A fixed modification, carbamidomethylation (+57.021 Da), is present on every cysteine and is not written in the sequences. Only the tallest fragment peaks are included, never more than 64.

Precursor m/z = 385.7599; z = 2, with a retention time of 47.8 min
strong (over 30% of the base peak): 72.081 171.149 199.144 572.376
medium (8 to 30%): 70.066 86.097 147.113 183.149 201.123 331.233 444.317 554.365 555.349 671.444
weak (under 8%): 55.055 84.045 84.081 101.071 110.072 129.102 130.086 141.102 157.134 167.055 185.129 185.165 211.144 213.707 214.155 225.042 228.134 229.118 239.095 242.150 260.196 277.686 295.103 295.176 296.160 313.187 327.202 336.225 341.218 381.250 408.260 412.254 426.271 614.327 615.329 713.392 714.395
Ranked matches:
1) VVQIALK 0.99
Elemental formula: C36H67N9O9
Calculated mass: 769.5062 Da
Precursor mass error: -1.2 ppm
Protein's organism: Cryptococcus neoformans
Marked peaks: Imm-V = 72.081 | Imm-Q-NH3 = 84.045 | Imm-K-NH3 = 84.081 | Imm-L/I = 86.097 | Imm-Q = 101.071 | y1-H2O = 129.102 | y1-NH3 = 130.086 | y1 = 147.113 | internal IA-CO = 157.134 | a2 = 171.149 | internal IA = 185.129 | b2 = 199.144 | internal QI-CO = 214.155 | internal VQ = 228.134 | internal QI = 242.150 | y2 = 260.196 | internal QIA = 313.187 | b3 = 327.202 | y3 = 331.233 | y6++ = 336.225 | internal VQI = 341.218 | internal VQIA = 412.254 | internal QIAL = 426.271 | y4 = 444.317 | y5-NH3 = 555.349 | y5 = 572.376 | y6 = 671.444

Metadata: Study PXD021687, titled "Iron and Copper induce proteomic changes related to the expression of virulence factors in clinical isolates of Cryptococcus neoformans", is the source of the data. This sample is of Cryptococcus neoformans VNI origin. The proteins underwent trypsin digestion. What were the spectra measured on? Q Exactive HF.